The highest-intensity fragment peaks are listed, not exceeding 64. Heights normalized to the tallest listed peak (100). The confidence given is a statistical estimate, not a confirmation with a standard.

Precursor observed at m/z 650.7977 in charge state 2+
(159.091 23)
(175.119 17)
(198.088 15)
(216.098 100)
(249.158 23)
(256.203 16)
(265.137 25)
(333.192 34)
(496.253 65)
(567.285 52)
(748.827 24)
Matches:
1. TNEEM[Oxidation]IAYWK 0.90
Modified residues: oxidation on M5; Monoisotopic mass: 1299.5805 Da; Mass error: +0.2 ppm; Bonds covered: 4 of 9; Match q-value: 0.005; Neutral mass: 1299.581 Da
Peaks accounted for:
216.098 → b2
496.253 → y3
567.285 → y4
333.192 → y2
159.091 → imm W
198.088 → b2-18

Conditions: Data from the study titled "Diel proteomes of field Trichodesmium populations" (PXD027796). Experimental condition: organism: Trichodesmium; material: colonies of mixed morphology; setting: open ocean surface, subtropical Atlantic; extract: SDS protein extract, tryptic digest. Enzymatic digestion was performed using trypsin. Instrument: Q Exactive HF.